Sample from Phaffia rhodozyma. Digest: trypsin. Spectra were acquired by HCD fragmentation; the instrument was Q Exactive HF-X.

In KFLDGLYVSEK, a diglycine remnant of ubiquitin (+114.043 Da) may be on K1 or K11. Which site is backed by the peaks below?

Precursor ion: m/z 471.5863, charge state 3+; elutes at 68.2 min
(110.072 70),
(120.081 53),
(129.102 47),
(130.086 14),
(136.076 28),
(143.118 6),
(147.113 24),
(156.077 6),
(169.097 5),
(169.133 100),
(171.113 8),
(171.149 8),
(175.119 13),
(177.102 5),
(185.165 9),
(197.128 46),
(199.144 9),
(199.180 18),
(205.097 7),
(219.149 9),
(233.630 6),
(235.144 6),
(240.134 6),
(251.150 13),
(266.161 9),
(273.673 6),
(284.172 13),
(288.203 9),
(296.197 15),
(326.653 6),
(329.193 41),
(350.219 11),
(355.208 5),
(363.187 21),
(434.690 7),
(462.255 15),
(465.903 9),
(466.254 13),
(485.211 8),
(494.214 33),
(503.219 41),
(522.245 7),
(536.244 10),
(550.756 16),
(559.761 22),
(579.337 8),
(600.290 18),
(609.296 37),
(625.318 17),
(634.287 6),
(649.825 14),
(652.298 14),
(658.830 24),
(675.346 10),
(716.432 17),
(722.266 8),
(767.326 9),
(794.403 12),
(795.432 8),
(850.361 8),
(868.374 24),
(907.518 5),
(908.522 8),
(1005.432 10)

Assigned site K1: K[+114.0429]FLDGLYVSEK. The signal assigned to y1 at 147.113, y3 at 363.187 and y5 at 625.318 is compatible with K1 and not with K11.

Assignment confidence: very strong, 99%
What each peak is: F immonium 120.081, y1-H2O 129.102, Y immonium 136.076, y1 147.113, y3 363.187, y5 625.318, y4 462.255, y1-NH3 130.086, b5 675.346